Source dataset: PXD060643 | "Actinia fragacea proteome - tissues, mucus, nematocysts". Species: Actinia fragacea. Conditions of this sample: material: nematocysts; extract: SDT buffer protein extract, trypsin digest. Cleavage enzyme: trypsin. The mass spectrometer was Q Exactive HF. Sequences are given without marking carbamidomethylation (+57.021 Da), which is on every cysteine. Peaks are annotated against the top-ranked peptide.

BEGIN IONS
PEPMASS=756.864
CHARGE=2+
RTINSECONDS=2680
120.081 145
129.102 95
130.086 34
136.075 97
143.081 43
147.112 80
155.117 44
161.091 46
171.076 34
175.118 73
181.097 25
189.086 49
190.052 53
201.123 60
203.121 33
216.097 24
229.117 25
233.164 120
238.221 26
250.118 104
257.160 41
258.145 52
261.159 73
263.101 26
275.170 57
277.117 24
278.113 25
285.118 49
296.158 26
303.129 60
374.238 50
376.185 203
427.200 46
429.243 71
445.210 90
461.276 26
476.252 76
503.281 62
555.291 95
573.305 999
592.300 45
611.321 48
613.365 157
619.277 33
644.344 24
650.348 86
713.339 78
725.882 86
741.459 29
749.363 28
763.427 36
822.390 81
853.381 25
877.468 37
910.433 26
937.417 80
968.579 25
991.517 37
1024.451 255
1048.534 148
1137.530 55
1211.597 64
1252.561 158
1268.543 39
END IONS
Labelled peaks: 175.118 (y1 +R) | 592.300 (y5) | 822.390 (y7 +TE) | 937.417 (y8 +D) | 1024.451 (y9 +S) | 1137.530 (y10 +I) | 1252.561 (y11 +D) | 261.159 (b2 +IF) | 376.185 (b3 +D) | 233.164 (a2) | 120.081 (imm F)
Possible identities:
- IFDISDTETQTSR	99%
PTMs: none
Formula: C63H101N17O26
Theoretical neutral mass: 1511.7104 Da
Intensity explained: 26%
Bonds covered: 7 of 12
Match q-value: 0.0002
Source protein: Tyrosine-protein phosphatase non-receptor type 9-like (LOC116290803, A0A6P8HFK8)
Location: 461-473
Measured neutral mass: 1511.713 Da
Order not shown by the fragments: I1-F2, T7-E8, T9-S12